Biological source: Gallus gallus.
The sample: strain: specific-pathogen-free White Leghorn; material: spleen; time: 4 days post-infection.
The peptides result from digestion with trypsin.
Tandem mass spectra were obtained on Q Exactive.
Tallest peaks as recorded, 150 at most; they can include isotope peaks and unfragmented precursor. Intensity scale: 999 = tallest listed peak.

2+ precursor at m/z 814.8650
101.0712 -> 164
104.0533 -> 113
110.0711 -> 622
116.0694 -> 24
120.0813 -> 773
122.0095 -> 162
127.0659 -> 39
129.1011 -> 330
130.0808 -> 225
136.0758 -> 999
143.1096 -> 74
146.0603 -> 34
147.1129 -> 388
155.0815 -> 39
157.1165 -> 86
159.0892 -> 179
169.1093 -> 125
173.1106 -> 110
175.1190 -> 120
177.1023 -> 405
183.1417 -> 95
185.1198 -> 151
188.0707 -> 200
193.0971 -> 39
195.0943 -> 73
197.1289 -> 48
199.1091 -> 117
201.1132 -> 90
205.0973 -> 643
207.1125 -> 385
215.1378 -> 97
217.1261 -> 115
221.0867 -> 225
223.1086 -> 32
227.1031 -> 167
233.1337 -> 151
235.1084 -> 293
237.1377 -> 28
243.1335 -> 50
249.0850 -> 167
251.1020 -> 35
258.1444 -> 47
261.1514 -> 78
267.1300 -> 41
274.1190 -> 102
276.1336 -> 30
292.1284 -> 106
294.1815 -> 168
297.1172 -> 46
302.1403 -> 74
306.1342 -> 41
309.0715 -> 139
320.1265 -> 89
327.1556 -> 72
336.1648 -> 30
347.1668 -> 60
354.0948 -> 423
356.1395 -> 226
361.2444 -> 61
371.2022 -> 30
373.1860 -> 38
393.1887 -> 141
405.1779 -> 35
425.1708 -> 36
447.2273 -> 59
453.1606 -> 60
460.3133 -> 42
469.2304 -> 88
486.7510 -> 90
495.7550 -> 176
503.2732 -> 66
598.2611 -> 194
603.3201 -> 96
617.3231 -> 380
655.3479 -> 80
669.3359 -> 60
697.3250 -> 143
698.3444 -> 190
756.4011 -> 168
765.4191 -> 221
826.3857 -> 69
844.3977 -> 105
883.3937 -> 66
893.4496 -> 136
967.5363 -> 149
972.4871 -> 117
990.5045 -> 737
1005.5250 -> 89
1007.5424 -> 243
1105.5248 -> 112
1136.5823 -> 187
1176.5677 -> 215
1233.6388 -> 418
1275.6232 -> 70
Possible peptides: {"GFC[+45.9877]VADPHTFDVFK": "very strong, 99%"}
Calculated monoisotopic mass: 1627.7163 Da; Share of listed intensity explained: 40%; Measured neutral mass: 1627.715 Da; Residues whose order the peaks leave open: G1-F2, F10-V12
Peaks accounted for: immonium F at 120.0813, y8+ at 990.5045, b2+ at 205.0973, immonium H at 110.0711, b3+ at 354.0948, a2+ at 177.1023, y1+ at 147.1129, y1-H2O+ at 129.1011, y10+ at 1176.5677, internal PHTFD at 598.2611, y8++ at 495.7550, y2+ at 294.1815, y6+ at 756.4011, y7+ at 893.4496, y8-H2O+ at 972.4871, y9+ at 1105.5248, y8-H2O++ at 486.7510, y5+ at 655.3479, y11+ at 1275.6232, b4+ at 453.1606, y7++ at 447.2273, a4+ at 425.1708, internal PHT at 336.1648